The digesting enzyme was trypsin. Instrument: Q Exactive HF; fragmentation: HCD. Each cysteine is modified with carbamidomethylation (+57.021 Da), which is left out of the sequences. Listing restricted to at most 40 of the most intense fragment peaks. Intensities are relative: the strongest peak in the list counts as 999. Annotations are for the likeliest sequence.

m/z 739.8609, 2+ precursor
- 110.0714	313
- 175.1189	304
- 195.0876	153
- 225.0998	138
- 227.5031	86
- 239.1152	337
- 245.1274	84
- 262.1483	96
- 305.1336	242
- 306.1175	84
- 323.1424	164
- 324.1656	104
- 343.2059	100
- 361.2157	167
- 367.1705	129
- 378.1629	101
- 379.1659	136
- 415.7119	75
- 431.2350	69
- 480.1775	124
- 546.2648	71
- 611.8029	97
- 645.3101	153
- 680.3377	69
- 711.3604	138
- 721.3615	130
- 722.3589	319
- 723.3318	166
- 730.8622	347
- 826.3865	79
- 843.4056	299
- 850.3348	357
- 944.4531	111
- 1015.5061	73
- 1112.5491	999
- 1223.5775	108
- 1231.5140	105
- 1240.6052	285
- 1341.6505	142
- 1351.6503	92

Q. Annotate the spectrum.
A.
m/z 175.1189: y1
m/z 645.3101: y5
m/z 843.4056: y7
m/z 944.4531: y8
m/z 1015.5061: y9
m/z 1112.5491: y10
m/z 1240.6052: y11
m/z 1341.6505: y12
m/z 239.1152: b2
m/z 367.1705: b3
m/z 826.3865: y7-NH3
m/z 1223.5775: y11-NH3
m/z 611.8029: y11-H2O²⁺
m/z 730.8622: precursor-H2O²⁺
m/z 110.0714: Imm-H

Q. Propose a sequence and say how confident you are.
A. HTQPATPTPMQNR [99%]

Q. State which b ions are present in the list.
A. b2 and b3.